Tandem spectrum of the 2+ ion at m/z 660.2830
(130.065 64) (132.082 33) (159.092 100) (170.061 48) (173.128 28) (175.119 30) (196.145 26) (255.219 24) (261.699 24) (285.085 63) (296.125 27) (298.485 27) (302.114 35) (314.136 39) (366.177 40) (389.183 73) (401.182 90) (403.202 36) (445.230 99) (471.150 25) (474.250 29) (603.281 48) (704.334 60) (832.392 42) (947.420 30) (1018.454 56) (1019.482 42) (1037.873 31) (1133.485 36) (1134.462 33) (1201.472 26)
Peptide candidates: {"WDADQTEANNR": "99%"}
PTMs: none
Chemical formula: C53H78N18O22
Theoretical neutral mass: 1318.5538 Da
Precursor error: -1.8 ppm
Bonds covered: 8 of 10
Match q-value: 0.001
Measured neutral mass: 1318.551 Da
Specificity: one end was not made by the enzyme
Fragment assignments:
159.092	immonium W
175.119	y1
302.114	b2
403.202	y3
603.281	y5
704.334	y6
832.392	y7
947.420	y8
1018.454	y9
1133.485	y10

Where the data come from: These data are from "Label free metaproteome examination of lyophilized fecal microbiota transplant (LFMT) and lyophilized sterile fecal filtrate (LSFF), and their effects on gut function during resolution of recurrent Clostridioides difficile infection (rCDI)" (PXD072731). The sample under study is from Homo sapiens. Proteins were cut into peptides with trypsin. Instrument: Orbitrap Exploris 480; fragmentation: HCD.